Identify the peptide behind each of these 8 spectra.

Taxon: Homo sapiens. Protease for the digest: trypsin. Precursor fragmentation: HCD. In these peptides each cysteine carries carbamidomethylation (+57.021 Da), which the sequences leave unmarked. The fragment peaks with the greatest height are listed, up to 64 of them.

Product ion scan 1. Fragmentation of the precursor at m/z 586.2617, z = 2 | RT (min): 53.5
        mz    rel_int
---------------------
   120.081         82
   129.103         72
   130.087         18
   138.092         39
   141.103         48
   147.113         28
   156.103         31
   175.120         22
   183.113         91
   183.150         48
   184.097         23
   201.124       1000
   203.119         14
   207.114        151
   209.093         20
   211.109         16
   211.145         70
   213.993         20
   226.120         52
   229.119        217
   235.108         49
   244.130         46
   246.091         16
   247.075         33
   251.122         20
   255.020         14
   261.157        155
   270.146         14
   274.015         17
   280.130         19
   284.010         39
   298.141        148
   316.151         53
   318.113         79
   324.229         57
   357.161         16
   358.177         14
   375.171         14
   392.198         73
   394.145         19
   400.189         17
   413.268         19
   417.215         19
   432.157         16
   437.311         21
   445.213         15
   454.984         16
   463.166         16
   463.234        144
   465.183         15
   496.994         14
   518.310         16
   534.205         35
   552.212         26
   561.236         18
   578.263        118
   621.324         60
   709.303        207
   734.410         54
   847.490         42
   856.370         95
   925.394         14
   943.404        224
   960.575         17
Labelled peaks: 147.11 is y1 | 261.16 is y2 | 392.20 is y3 | 463.23 is y4 | 578.26 is y5 | 709.30 is y6 | 856.37 is y7 | 943.40 is y8 | 229.12 is b2 | 316.15 is b3 | 129.10 is y1-H2O | 130.09 is y1-NH3 | 244.13 is y2-NH3 | 375.17 is y3-NH3 | 561.24 is y5-NH3 | 925.39 is y8-H2O | 211.11 is b2-H2O | 298.14 is b3-H2O | 445.21 is b4-H2O | 201.12 is a2 | 207.11 is internal SF-CO | 235.11 is internal SF | 246.09 is internal MN | 247.08 is internal MD | 318.11 is internal MDA | 394.15 is internal FMD | 432.16 is internal DAMN | 465.18 is internal FMDA | 120.08 is imm F
Call: N(+0.98)LSFMDAMNK (99%)

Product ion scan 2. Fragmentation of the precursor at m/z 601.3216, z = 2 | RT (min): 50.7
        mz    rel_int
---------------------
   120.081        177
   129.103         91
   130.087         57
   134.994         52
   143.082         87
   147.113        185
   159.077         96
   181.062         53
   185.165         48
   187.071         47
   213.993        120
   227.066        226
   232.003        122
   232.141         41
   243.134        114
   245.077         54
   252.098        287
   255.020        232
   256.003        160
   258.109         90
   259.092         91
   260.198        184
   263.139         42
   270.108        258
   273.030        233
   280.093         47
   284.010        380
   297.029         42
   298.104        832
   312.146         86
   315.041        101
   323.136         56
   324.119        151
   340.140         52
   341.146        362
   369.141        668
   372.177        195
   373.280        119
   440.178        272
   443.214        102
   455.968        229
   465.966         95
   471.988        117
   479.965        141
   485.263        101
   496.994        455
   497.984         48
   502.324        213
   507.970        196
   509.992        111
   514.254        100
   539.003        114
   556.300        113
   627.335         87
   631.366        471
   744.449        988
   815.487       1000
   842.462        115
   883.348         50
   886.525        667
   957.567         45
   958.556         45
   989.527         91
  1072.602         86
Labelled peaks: 147.11 is y1 | 260.20 is y2 | 373.28 is y3 | 502.32 is y4 | 631.37 is y5 | 744.45 is y6 | 815.49 is y7 | 886.53 is y8 | 957.57 is y9 | 245.08 is b2 | 129.10 is y1-H2O | 130.09 is y1-NH3 | 227.07 is b2-H2O | 298.10 is b3-H2O | 369.14 is b4-H2O | 440.18 is b5-H2O | 143.08 is internal AA | 159.08 is internal N(+0.98)A-CO | 187.07 is internal N(+0.98)A | 243.13 is internal LE | 258.11 is internal N(+0.98)AA | 259.09 is internal EE | 372.18 is internal LEE | 443.21 is internal ALEE | 485.26 is internal LEEL
Call: EN(+0.98)AAALEELLK (99%)

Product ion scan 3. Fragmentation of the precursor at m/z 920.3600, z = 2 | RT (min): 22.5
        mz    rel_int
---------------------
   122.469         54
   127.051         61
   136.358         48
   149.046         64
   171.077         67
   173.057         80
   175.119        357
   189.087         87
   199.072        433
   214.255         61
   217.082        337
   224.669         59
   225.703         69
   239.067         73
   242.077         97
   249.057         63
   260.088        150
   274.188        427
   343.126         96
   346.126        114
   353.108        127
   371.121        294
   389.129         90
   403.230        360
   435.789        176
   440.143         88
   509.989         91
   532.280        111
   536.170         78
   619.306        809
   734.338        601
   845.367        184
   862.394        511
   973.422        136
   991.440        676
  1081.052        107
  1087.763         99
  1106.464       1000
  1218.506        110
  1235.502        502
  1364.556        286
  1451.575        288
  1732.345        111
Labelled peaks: 175.12 is y1 | 274.19 is y2 | 403.23 is y3 | 532.28 is y4 | 619.31 is y5 | 734.34 is y6 | 862.39 is y7 | 991.44 is y8 | 1106.46 is y9 | 1235.50 is y10 | 1364.56 is y11 | 1451.58 is y12 | 173.06 is b2 | 260.09 is b3 | 389.13 is b4 | 845.37 is y7-NH3 | 973.42 is y8-H2O | 242.08 is b3-H2O | 371.12 is b4-H2O | 189.09 is internal SE-CO | 199.07 is internal SE-H2O | 217.08 is internal SE | 346.13 is internal ESE
Call: GDSESEEDEQDSEEVR (99%)

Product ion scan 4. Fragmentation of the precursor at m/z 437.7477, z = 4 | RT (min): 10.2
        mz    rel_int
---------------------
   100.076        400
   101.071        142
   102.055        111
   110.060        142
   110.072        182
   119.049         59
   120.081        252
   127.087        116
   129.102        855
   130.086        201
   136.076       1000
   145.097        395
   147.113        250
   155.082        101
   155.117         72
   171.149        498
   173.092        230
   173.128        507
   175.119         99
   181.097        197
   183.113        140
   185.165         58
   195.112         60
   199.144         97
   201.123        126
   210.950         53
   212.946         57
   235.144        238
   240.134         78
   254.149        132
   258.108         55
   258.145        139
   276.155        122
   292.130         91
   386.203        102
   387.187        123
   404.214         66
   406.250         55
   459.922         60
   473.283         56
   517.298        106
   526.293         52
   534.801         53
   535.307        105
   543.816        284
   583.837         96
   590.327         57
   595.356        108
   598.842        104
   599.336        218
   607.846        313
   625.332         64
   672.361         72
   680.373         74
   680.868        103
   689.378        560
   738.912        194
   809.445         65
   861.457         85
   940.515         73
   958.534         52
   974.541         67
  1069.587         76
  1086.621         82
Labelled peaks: 147.11 is y1 | 276.16 is y2 | 404.21 is y3 | 517.30 is y4 | 1086.62 is y9 | 543.82 is y9++ | 607.85 is y10++ | 689.38 is y11++ | 459.92 is y11+++ | 738.91 is y12++ | 173.09 is b2 | 129.10 is y1-H2O | 130.09 is y1-NH3 | 258.15 is y2-H2O | 386.20 is y3-H2O | 387.19 is y3-NH3 | 535.31 is y9-NH3++ | 598.84 is y10-H2O++ | 599.34 is y10-NH3++ | 680.37 is y11-H2O++ | 680.87 is y11-NH3++ | 155.08 is b2-H2O | 254.15 is b3-H2O | 145.10 is a2 | 171.15 is internal VV-CO | 173.13 is internal TV-CO | 183.11 is internal TV-H2O | 199.14 is internal VV | 201.12 is internal TV | 258.11 is internal QE | 292.13 is internal YQ | 101.07 is imm Q | 102.06 is imm E | 136.08 is imm Y
Call: ATVVYQGERVKIQEK (99%)

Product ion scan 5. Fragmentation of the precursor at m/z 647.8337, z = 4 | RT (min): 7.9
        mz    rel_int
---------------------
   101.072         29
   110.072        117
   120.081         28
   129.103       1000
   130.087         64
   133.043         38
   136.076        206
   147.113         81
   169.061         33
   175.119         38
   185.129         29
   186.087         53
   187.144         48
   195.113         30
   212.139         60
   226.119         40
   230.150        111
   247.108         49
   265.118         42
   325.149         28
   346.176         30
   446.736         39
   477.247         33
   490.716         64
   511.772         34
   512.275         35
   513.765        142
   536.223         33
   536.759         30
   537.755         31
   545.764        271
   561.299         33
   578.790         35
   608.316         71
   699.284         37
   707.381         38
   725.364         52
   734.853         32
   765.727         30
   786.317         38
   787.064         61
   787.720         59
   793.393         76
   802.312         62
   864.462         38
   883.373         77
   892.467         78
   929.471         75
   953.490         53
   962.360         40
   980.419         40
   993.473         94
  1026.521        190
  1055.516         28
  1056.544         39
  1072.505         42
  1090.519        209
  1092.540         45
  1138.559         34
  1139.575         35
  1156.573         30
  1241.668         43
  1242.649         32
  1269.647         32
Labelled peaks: 147.11 is y1 | 993.47 is y8 | 1090.52 is y9 | 545.76 is y9++ | 725.36 is y18+++ | 787.06 is y20+++ | 230.15 is b2 | 512.28 is b5 | 511.77 is b9++ | 561.30 is b10++ | 129.10 is y1-H2O | 130.09 is y1-NH3 | 929.47 is y8-CH4SO | 1026.52 is y9-CH4SO | 1072.51 is y9-H2O | 513.77 is y9-CH4SO++ | 536.76 is y9-H2O++ | 212.14 is b2-H2O | 608.32 is internal PREPQ | 707.38 is internal PREPQV | 101.07 is imm Q | 136.08 is imm Y
Call: TKGQPREPQVYTLPPSREEM(+15.99)TK (90%)

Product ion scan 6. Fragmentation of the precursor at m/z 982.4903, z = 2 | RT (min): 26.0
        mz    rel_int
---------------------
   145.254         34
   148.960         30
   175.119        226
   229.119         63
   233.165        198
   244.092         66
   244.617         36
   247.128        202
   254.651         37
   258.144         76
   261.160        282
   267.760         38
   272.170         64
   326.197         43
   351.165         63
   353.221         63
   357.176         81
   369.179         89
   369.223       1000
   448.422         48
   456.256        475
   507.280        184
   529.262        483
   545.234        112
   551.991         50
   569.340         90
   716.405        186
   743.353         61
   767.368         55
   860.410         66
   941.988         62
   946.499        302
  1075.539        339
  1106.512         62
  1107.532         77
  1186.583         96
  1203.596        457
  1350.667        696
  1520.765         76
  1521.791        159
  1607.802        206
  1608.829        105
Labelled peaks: 175.12 is y1 | 272.17 is y2 | 369.22 is y3 | 456.26 is y4 | 569.34 is y5 | 716.41 is y6 | 946.50 is y8 | 1075.54 is y9 | 1203.60 is y10 | 1350.67 is y11 | 1520.77 is y12 | 1607.80 is y13 | 229.12 is b2 | 357.18 is b3 | 529.26 is y9-H2O++ | 233.17 is internal FL-CO | 244.09 is internal DQ | 258.14 is internal SK(+42.01) | 261.16 is internal FL
Call: IDQSK(+42.01)FQETEFLSPPR (99%)

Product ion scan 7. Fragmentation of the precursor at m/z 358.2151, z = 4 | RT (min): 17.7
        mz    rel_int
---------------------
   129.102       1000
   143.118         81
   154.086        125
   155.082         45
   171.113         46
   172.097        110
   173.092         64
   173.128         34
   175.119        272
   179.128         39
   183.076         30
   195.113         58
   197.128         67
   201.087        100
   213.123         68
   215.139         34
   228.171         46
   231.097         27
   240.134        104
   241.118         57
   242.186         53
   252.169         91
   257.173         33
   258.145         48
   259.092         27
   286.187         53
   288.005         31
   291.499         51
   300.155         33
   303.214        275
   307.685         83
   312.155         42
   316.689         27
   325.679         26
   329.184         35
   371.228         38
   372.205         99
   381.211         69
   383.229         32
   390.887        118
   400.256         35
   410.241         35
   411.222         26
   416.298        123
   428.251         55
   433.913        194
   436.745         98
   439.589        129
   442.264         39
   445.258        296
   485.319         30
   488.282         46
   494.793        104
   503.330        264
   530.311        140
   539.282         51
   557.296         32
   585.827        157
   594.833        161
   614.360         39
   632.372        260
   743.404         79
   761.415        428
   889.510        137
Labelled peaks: 175.12 is y1 | 303.21 is y2 | 416.30 is y3 | 503.33 is y4 | 252.17 is y4++ | 632.37 is y5 | 316.69 is y5++ | 761.42 is y6 | 381.21 is y6++ | 889.51 is y7 | 445.26 is y7++ | 494.79 is y8++ | 530.31 is y9++ | 594.83 is y10++ | 439.59 is y11+++ | 242.19 is b2 | 371.23 is b3 | 442.26 is b4 | 286.19 is y2-NH3 | 485.32 is y4-H2O | 614.36 is y5-H2O | 307.69 is y5-H2O++ | 743.40 is y6-H2O | 372.21 is y6-H2O++ | 436.75 is y7-NH3++ | 585.83 is y10-H2O++ | 213.12 is b4-NH3++ | 143.12 is internal AV-CO | 171.11 is internal AV | 173.09 is internal EA-CO | 183.08 is internal EA-H2O | 201.09 is internal EA | 228.17 is internal VK | 231.10 is internal EE-CO | 240.13 is internal KE-H2O | 258.15 is internal KE | 259.09 is internal EE | 300.16 is internal EAV | 329.18 is internal KEA | 428.25 is internal KEAV
Call: LKEAVKEESIKR (99%)

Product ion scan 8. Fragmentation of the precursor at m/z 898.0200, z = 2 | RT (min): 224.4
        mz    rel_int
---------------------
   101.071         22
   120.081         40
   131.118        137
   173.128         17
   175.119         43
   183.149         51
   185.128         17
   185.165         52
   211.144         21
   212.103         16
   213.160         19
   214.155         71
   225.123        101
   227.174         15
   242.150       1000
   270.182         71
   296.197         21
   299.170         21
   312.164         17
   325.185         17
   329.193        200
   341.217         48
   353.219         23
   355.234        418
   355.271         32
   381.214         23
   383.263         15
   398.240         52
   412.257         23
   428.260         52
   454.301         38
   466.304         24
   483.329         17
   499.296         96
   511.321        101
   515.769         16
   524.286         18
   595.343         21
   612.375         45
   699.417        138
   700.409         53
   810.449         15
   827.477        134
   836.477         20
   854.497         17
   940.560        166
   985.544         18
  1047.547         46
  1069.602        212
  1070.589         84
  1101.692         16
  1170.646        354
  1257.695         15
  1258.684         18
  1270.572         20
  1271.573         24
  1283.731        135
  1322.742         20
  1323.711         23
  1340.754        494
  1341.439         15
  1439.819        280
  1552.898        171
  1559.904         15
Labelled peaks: 175.12 is y1 | 329.19 is y3 | 428.26 is y4 | 499.30 is y5 | 612.38 is y6 | 699.42 is y7 | 827.48 is y8 | 940.56 is y9 | 1069.60 is y10 | 1170.65 is y11 | 1283.73 is y12 | 1340.75 is y13 | 1439.82 is y14 | 1552.90 is y15 | 242.15 is b2 | 355.23 is b3 | 454.30 is b4 | 511.32 is b5 | 854.50 is b8 | 312.16 is y3-NH3 | 810.45 is y8-NH3 | 1322.74 is y13-H2O | 1323.71 is y13-NH3 | 225.12 is b2-NH3 | 836.48 is b8-H2O | 214.16 is a2 | 483.33 is a5 | 185.13 is internal LA | 185.17 is internal IV-CO | 213.16 is internal IV | 270.18 is internal IVG | 325.19 is internal AVGP | 341.22 is internal QIV | 383.26 is internal IVGL | 398.24 is internal QIVG | 101.07 is imm Q
Call: IQIVGLTELQSLAVGPR picked at isotope +1 (90%)